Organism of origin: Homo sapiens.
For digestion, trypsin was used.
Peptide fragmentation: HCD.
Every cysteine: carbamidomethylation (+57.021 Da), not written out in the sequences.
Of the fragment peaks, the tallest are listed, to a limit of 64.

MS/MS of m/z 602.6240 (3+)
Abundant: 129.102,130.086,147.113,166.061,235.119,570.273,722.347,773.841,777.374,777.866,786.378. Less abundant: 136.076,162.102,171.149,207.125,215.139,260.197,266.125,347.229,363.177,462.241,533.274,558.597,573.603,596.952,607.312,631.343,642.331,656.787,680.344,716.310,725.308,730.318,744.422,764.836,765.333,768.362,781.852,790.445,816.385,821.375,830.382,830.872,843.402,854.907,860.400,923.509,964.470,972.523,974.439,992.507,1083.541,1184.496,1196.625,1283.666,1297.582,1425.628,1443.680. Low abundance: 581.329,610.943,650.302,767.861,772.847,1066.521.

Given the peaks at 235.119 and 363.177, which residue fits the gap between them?
Delta = 128.058; match: glutamine (Q) (residue mass 128.059).

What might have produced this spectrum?
PHQCSICWRSFSLK, 99%

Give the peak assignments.
129.102 (y1-H2O), 130.086 (y1-NH3), 147.113 (y1), 207.125 (a2), 235.119 (b2), 260.197 (y2), 266.125 (int HQ), 347.229 (y3), 363.177 (b3), 533.274 (y8-H2O 2+), 570.273 (y13 3+), 581.329 (y5), 596.952 (prec-NH3 3+), 642.331 (y10 2+), 656.787 (b10 2+), 722.347 (y11 2+), 730.318 (b11 2+), 764.836 (b12-H2O 2+), 765.333 (b12-H2O 2+ iso1), 773.841 (b12 2+), 777.374 (y12-H2O 2+), 777.866 (y12-NH3 2+), 786.378 (y12 2+), 821.375 (b13-H2O 2+), 830.382 (b13 2+), 854.907 (y13 2+), 923.509 (y7), 1066.521 (y8-NH3), 1083.541 (y8), 1196.625 (y9), 1283.666 (y10), 1443.680 (y11)